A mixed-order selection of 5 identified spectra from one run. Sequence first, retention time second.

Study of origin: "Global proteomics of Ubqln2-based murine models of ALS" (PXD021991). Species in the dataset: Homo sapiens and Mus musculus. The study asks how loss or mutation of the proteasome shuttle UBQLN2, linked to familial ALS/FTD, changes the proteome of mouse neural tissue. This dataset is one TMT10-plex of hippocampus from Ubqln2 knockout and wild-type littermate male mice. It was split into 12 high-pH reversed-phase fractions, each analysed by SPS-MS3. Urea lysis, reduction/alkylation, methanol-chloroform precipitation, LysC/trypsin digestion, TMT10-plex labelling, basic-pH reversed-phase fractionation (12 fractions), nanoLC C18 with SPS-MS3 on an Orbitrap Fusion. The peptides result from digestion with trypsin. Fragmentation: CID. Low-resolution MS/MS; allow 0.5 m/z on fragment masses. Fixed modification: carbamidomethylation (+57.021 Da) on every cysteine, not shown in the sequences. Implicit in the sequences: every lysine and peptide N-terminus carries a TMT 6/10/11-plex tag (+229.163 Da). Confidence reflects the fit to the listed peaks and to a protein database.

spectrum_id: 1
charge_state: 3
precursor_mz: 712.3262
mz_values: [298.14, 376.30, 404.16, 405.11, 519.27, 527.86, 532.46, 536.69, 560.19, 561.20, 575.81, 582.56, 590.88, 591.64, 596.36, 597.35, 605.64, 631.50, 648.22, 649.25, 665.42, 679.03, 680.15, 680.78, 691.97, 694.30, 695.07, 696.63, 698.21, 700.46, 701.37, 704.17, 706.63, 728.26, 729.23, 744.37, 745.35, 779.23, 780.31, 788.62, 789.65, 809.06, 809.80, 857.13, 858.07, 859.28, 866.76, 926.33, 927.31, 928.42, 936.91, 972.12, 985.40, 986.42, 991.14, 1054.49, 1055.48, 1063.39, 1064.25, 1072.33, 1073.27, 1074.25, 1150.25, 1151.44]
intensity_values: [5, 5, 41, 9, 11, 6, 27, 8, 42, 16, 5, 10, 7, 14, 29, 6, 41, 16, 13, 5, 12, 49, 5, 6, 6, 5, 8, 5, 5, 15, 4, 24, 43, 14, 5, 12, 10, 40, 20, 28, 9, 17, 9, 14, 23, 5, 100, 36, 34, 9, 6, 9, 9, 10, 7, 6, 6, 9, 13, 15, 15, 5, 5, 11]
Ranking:
1) GSGEPAEQSHFMEDGTAR | 99%
What each peak is:
m/z 404.16: y4
m/z 519.27: y5 +D
m/z 648.22: y6 +E
m/z 779.23: y7 +M
m/z 926.33: y8 +F
m/z 1063.39: y9 +H
m/z 532.46: y9²⁺
m/z 575.81: y10²⁺ +S
m/z 704.17: y12²⁺ +EQ
m/z 788.62: y14²⁺ +PA
m/z 560.19: b4
m/z 728.26: b6 +PA
m/z 985.40: b8 +EQ
m/z 1072.33: b9 +S
m/z 536.69: b9²⁺
m/z 605.64: b10²⁺ +H
m/z 679.03: b11²⁺ +F
m/z 744.37: b12²⁺ +M
m/z 809.06: b13²⁺ +E
m/z 866.76: b14²⁺ +D
m/z 1054.49: b9-H2O
m/z 1055.48: b9-NH3
m/z 527.86: b9-H2O²⁺
m/z 596.36: b10-H2O²⁺
m/z 706.63: precursor-H2O³⁺
m/z 405.11: y4+i
m/z 561.20: b4+i
m/z 649.25: y6+i
m/z 729.23: b6+i
m/z 780.31: y7+i
Eluted at 32.7 min

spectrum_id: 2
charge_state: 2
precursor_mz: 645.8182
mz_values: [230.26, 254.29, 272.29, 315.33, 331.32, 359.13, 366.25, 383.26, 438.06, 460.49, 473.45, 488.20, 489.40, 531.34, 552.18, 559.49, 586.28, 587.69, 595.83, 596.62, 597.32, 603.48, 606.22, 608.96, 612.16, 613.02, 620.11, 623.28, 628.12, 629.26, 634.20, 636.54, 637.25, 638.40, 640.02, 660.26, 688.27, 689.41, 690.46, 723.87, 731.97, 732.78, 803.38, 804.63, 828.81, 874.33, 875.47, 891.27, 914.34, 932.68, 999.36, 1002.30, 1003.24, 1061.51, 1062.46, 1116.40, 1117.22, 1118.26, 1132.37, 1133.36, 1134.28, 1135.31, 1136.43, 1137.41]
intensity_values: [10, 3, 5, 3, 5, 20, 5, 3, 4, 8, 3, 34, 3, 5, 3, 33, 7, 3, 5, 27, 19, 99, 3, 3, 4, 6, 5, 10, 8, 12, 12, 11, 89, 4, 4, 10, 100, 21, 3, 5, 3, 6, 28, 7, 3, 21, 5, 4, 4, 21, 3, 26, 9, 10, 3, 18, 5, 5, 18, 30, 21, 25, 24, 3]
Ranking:
1) EEAEWQNR | 99%
What each peak is:
m/z 603.48: y4
m/z 803.38: y6 +AE
m/z 359.13: b1 +E
m/z 488.20: b2 +E
m/z 559.49: b3 +A
m/z 688.27: b4 +E
m/z 874.33: b5 +W
m/z 1002.30: b6 +Q
m/z 1116.40: b7 +N
m/z 586.28: y4-NH3
m/z 914.34: y7-H2O
m/z 531.34: a3
m/z 660.26: a4
m/z 636.54: precursor-H2O²⁺
m/z 689.41: b4+i
m/z 875.47: b5+i
m/z 1003.24: b6+i
m/z 1117.22: b7+i
Eluted at 16.6 min

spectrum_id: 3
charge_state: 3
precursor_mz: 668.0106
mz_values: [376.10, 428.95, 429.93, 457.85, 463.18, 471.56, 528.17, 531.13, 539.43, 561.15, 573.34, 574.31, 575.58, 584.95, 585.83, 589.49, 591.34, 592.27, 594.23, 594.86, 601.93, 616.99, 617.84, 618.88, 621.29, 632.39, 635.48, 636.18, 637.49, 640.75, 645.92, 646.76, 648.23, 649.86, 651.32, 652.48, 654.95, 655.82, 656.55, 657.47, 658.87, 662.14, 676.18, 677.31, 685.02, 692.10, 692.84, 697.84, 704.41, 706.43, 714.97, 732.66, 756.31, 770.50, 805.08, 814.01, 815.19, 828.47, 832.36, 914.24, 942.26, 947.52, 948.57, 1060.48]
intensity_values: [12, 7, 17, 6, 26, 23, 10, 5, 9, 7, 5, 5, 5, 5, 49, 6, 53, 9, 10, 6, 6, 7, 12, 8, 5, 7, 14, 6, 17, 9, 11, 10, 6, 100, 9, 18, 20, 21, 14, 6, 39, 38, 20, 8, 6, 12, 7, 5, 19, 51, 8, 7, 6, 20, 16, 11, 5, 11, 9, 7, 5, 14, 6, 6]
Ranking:
1) SEDDEHLDQIQSK | 99%
What each peak is:
m/z 376.10: y1 +K
m/z 463.18: y2 +S
m/z 591.34: y3 +Q
m/z 704.41: y4 +I
m/z 832.36: y5 +Q
m/z 947.52: y6 +D
m/z 1060.48: y7 +L
m/z 561.15: b3 +SED
m/z 676.18: b4 +D
m/z 942.26: b6 +EH
m/z 471.56: b6²⁺
m/z 528.17: b7²⁺ +L
m/z 585.83: b8²⁺ +D
m/z 649.86: b9²⁺ +Q
m/z 706.43: b10²⁺ +I
m/z 770.50: b11²⁺ +Q
m/z 814.01: b12²⁺ +S
m/z 573.34: y3-H2O
m/z 574.31: y3-NH3
m/z 654.95: y9-H2O²⁺
m/z 640.75: b9-H2O²⁺
m/z 805.08: b5 or b12-H2O²⁺
m/z 662.14: precursor-H2O³⁺
m/z 592.27: y3+i
m/z 677.31: b4+i
m/z 948.57: y6+i
Eluted at 48.6 min

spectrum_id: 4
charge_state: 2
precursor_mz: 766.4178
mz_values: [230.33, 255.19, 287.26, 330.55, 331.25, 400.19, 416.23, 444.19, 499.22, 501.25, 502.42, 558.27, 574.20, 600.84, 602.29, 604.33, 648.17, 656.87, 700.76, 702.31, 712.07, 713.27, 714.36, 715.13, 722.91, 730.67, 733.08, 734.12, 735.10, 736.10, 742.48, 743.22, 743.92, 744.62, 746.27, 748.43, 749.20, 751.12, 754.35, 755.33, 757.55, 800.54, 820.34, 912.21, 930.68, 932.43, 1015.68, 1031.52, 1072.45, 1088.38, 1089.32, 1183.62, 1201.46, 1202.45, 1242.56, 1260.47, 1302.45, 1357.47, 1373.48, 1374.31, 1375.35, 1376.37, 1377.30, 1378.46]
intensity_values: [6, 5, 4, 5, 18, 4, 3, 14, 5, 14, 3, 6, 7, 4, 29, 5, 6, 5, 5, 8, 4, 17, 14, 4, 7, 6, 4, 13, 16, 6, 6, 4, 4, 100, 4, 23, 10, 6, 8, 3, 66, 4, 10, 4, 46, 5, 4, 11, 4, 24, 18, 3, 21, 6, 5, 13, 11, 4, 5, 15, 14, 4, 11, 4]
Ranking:
1) TLGTPTQSGSTPR | 99%
What each peak is:
m/z 604.33: y6
m/z 930.68: y9 +PTQ
m/z 1031.52: y10 +T
m/z 1088.38: y11 +G
m/z 1201.46: y12 +L
m/z 331.25: b1 +T
m/z 444.19: b2 +L
m/z 501.25: b3 +G
m/z 602.29: b4 +T
m/z 800.54: b6 +PT
m/z 1015.68: b8 +QS
m/z 1072.45: b9 +G
m/z 1260.47: b11 +ST
m/z 1357.47: b12 +P
m/z 255.19: y2-NH3
m/z 499.22: y5-H2O
m/z 1183.62: y12-H2O
m/z 1242.56: b11-H2O
m/z 416.23: a2
m/z 574.20: a4
m/z 757.55: precursor-H2O²⁺
m/z 502.42: b3+i
m/z 1089.32: y11+i
m/z 1202.45: y12+i
Eluted at 29.5 min

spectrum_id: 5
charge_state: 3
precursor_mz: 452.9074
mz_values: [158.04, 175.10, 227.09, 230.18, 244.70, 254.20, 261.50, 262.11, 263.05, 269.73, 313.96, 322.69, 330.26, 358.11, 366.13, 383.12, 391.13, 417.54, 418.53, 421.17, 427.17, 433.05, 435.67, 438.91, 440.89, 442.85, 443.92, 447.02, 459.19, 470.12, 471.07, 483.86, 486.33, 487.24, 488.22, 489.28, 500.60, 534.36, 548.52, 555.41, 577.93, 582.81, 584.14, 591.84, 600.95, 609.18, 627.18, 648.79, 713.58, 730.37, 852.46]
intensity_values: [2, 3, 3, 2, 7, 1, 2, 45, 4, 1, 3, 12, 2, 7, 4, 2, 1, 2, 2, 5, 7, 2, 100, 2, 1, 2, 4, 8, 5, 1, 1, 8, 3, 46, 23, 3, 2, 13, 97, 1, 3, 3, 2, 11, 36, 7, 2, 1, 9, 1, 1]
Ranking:
1) QEPERPESR | 99%
What each peak is:
m/z 175.10: y1 +R
m/z 262.11: y2 +S
m/z 244.70: y4²⁺ +PE
m/z 322.69: y5²⁺ +R
m/z 358.11: b1 +Q
m/z 487.24: b2 +E
m/z 483.86: b6²⁺
m/z 548.52: b7²⁺ +E
m/z 591.84: b8²⁺ +S
m/z 158.04: y1-NH3
m/z 582.81: b8-H2O²⁺
m/z 459.19: a2
m/z 435.67: y7²⁺ or b5²⁺
Eluted at 5.9 min